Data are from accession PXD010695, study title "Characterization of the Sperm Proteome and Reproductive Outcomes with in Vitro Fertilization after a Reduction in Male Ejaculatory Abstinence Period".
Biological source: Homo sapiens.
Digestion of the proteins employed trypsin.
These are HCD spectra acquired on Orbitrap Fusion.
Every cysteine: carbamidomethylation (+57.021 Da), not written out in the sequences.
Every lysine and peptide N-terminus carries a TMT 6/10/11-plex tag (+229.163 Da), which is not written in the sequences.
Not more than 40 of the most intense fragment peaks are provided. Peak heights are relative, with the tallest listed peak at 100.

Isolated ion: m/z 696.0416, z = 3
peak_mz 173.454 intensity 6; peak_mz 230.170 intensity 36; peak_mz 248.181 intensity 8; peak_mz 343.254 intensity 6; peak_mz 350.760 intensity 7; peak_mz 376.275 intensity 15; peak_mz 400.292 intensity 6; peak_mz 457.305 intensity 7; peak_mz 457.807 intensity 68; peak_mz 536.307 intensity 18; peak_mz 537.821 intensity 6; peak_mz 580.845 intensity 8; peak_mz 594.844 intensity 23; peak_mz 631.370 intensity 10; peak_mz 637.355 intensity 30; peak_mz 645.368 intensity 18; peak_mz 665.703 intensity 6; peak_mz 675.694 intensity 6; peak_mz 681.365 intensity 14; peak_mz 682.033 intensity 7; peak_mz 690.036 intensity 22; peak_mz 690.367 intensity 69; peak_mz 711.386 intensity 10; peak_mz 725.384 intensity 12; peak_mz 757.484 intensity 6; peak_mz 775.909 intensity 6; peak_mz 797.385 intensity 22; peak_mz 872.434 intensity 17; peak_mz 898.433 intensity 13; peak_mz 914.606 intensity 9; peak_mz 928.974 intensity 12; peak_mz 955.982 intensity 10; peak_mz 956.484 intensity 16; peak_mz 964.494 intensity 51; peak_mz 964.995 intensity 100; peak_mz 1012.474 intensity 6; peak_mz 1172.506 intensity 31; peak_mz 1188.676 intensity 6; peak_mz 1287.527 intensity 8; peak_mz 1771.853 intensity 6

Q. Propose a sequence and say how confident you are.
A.
1) IKVDCNTCTCK 99%

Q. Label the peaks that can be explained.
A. prec-NH3+++ (690.367), b4++ (457.807), tag ion (230.170), y7 (1172.506), y3 (637.355), b6++ (594.844), prec-H2O+++ (690.036), y4 (797.385), y2 (536.307), b7++ (645.368), y10++ (872.434), y1 (376.275), y5 (898.433), b8++ (725.384), b4 (914.606), y8 (1287.527), b2++ (350.760), y6 (1012.474), b1 (343.254), b5++ (537.821), b3++ (400.292), b9++ (775.909), b6 (1188.676)

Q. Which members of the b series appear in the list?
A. b1, b2, b3, b4, b5, b6, b7, b8 and b9.

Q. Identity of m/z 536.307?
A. The peak at m/z 536.307 belongs to y2, i.e. the last 2 residues (CK), charge 1+.

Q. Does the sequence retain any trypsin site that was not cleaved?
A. The chain stayed uncut after K2, which makes 1.